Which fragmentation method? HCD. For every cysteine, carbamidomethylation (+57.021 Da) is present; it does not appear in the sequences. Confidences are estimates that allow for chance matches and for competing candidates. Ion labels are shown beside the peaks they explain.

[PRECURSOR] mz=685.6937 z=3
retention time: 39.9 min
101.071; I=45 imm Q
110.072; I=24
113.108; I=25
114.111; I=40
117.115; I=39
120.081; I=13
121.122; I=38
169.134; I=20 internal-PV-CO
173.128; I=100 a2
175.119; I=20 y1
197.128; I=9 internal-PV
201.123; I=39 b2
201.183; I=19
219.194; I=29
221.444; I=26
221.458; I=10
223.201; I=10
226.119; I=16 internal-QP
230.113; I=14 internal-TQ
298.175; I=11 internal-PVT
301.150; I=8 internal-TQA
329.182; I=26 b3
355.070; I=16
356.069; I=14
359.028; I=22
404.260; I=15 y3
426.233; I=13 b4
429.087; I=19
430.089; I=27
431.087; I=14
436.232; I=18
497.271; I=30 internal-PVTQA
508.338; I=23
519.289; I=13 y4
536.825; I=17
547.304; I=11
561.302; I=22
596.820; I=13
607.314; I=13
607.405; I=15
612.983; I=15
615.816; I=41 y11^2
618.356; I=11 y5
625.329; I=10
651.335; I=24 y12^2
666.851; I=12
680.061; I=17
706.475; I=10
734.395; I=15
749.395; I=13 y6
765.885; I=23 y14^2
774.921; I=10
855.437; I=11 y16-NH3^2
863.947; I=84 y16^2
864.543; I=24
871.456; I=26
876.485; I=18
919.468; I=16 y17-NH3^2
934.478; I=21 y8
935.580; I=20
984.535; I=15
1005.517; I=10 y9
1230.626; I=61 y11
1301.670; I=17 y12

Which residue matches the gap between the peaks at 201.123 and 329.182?
The residue mass of glutamine (Q) is 128.059, which matches the gap of 128.059.

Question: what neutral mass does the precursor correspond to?
That works out to 2054.059 Da: (m/z − 1.00728) × 3.

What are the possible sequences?
SIQPVTQAPQAGQMVDTKR
Match probability: 99%

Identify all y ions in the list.
y1, y3, y4, y5, y6, y8, y9, y11, y12, y14 and y16.

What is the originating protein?
Rab11 family-interacting protein 5 (RAB11FIP5, Q9BXF6), residues 566 to 584.

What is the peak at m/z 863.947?
m/z 863.947 is identified as y16^2, representing the last 16 residues (PVTQAPQAGQMVDTKR), charge 2+.

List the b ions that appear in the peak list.
b2, b3 and b4.